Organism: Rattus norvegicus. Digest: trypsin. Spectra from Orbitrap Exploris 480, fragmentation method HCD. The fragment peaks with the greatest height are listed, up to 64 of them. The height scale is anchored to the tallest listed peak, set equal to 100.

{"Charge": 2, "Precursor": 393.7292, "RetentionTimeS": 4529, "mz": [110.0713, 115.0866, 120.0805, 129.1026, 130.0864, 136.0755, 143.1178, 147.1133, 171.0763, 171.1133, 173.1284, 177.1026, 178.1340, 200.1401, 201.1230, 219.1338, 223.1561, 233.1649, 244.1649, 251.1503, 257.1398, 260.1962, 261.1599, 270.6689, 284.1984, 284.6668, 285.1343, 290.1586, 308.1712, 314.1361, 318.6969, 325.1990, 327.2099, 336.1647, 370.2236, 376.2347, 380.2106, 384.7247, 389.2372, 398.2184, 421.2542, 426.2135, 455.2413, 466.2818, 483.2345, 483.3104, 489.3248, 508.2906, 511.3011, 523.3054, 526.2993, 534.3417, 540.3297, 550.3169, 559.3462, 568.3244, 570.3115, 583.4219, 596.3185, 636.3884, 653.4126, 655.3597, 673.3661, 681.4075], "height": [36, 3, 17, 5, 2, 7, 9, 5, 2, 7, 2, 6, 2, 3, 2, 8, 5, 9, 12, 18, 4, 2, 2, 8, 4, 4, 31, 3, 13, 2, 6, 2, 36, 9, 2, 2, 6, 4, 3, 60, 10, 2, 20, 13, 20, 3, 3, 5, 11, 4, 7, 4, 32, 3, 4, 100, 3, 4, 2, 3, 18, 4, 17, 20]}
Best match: LFHLGLS
Estimated confidence: 0.99
Molecular formula: C38H59N9O9; Mass error: +0.3 ppm; Explained intensity: 73%; Bonds covered: 6 of 6; Protein match: Sulfide:quinone oxidoreductase, mitochondrial (Sqor, A0A9K3Y7D1); Residues the ladder does not order: none
Marked peaks: b5 568.3244, b3 398.2184, immonium H 110.0713, a5 540.3297, int(FH) 285.1343, int(FHLG) 455.2413, b6 681.4075, int(HL) 251.1503, a6 653.4126, y6 673.3661, immonium F 120.0805, int(HLG) 308.1712, b4 511.3011, int(HLGL) 421.2542, a2 233.1649, int(LG-CO) 143.1178, y2 219.1338, y5 526.2993, int(LG) 171.1133, b3-H2O 380.2106, int(HL-CO) 223.1561, y5-H2O 508.2906, int(LGL) 284.1984, y6-H2O 655.3597, int(FH-CO) 257.1398, parent-H2O++ 384.7247, b5++ 284.6668, a4 483.3104, y4 389.2372, b5-H2O 550.3169, y2-H2O 201.1230, b2 261.1599, a3 370.2236